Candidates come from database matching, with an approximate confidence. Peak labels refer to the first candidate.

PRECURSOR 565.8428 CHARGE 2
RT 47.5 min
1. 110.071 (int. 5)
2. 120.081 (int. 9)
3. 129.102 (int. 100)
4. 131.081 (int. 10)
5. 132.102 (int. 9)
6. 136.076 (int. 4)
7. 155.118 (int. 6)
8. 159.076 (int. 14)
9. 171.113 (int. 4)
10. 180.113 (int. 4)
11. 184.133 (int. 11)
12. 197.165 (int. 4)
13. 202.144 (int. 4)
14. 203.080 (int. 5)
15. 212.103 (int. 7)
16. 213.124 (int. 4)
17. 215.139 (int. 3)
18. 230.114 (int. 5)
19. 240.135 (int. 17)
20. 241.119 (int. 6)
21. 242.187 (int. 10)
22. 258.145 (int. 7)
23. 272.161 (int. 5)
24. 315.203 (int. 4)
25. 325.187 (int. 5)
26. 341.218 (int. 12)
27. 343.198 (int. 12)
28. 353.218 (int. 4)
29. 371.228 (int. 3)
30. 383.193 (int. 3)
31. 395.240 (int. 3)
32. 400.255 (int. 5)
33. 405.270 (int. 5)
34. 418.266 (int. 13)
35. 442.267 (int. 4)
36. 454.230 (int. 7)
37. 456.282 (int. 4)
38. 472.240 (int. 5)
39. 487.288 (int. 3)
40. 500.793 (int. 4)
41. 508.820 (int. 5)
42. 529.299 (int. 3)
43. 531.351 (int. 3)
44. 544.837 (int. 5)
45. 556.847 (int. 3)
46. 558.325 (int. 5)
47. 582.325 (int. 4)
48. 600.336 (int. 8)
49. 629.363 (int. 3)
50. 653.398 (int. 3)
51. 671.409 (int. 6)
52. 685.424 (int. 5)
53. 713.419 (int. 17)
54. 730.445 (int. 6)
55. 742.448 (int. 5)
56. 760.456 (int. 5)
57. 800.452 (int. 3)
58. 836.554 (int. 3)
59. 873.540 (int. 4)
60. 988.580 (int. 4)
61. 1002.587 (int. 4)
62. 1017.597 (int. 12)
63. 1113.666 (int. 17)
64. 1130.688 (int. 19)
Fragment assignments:
y1: 132.102
y4: 418.266
y5: 531.351
y8: 760.456
y9: 873.540
y10: 1002.587
b2: 258.145
b3: 371.228
b4: 442.267
b5: 529.299
b6: 600.336
b7: 713.419
y3-H2O: 272.161
y4-H2O: 400.255
y7-H2O: 671.409
y8-H2O: 742.448
b2-H2O: 240.135
b2-NH3: 241.119
b3-H2O: 353.218
b6-H2O: 582.325
a7: 685.424
ASA-H2O internal: 212.103
ASA internal: 230.114
LASA internal: 343.198
Proposed sequence: KELASALKSAL
Match confidence: 0.99
Theoretical neutral mass: 1129.6707 Da
Error: +0.3 ppm
Intensity explained: 32%
Cleavages seen: 8 of 10
Observed mass: 1129.671 Da
Stretches of unproven order: K8-A10

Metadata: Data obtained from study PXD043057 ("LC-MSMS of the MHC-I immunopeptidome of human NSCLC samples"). The analysed material came from Homo sapiens. Sample conditions: material: lung tumor tissue; clinical group: non-small cell lung carcinoma; extract: MHC class I immunoprecipitation (W6/32), eluted peptides. Take into account that no protease digestion was applied to these peptides. MS instrument: orbitrap.